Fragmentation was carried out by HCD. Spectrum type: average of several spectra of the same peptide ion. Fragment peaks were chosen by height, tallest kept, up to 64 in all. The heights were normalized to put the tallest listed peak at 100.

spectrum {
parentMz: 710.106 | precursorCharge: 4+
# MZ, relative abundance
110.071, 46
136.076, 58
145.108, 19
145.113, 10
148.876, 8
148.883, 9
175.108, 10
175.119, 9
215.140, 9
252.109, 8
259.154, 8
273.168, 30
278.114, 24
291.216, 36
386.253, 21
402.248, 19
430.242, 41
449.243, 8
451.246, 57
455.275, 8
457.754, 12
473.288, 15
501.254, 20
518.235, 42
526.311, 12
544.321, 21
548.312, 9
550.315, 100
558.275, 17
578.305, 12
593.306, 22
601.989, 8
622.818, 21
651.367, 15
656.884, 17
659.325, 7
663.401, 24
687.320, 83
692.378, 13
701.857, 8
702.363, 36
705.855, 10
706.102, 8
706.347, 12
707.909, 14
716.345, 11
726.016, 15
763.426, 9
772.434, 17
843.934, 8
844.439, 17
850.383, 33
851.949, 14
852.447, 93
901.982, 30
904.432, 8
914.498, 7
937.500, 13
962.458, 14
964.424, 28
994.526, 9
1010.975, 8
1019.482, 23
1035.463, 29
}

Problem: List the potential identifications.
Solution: [iTRAQ4plex]-NNQGEYNAVC[Carbamidomethyl]EIK[iTRAQ4plex]DNHIVC[Carbamidomethyl]K[iTRAQ4plex] - 0.99

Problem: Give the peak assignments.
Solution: y1 (291.216), y2 (451.246), y3 (550.315), y4 (663.401), y6 (914.498), y6++ (457.754), y8++ (651.367), y9++ (707.909), y10++ (772.434), y11++ (852.447), y12++ (901.982), y13++ (937.500), y14++ (994.526), b1 (259.154), b3 (501.254), b4 (558.275), b5 (687.320), b6 (850.383), b7 (964.424), b8 (1035.463), b14++ (962.458), b15++ (1019.482), y6-NH3++ (449.243), y10-H2O++ (763.426), y11-NH3++ (843.934), b15-NH3++ (1010.975), a5 (659.325), precursor-NH3++++ (705.855), internal NH (252.109), internal YN (278.114), imm H (110.071), imm Y (136.076), cleaved tag (145.108), precursor-NH3++++ iso1 (706.102), precursor-NH3++++ iso2 (706.347), y11-NH3++ iso1 (844.439)

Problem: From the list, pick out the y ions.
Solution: y1, y2, y3, y4, y6, y8, y9, y10, y11, y12, y13 and y14.

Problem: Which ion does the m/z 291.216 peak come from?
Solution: m/z 291.216 is identified as y1, representing the last residue (K), charge 1+.

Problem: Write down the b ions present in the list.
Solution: b1, b3, b4, b5, b6, b7, b8, b14 and b15.